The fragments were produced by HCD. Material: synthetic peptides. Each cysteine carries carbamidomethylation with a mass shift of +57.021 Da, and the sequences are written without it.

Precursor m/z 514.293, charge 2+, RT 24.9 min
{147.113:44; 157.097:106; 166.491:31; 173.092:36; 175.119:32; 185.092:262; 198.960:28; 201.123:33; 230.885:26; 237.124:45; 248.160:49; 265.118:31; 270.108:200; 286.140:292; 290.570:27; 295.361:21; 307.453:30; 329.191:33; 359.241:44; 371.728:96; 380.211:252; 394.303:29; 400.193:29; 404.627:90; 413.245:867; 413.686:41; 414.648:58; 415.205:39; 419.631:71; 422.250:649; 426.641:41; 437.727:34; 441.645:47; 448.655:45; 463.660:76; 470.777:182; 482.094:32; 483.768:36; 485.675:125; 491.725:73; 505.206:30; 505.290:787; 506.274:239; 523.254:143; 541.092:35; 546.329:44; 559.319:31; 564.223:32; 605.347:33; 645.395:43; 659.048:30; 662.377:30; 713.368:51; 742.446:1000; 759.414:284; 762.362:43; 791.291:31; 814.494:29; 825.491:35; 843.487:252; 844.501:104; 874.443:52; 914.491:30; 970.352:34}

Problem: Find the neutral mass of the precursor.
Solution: First m/z − 1.00728, then × 2: 1026.571 Da.

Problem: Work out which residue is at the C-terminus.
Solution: Lysine, written K.

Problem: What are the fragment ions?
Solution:
147.113	y1
157.097	a2
185.092	b2
248.160	y2
286.140	b3
371.728	y7 2+
413.245	y8-H2O 2+
422.250	y8 2+
470.777	y9 2+
505.290	precursor-H2O 2+
546.329	y5
645.395	y6
742.446	y7
843.487	y8

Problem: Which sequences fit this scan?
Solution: {"SPTPVQGLTK": "near certain, 99%"}
Probably mixed in: GPDPGVPAYR [z=2] - y1 175.119, b3 270.108, y4 506.274, b6 523.254, y7 759.414, y8 874.443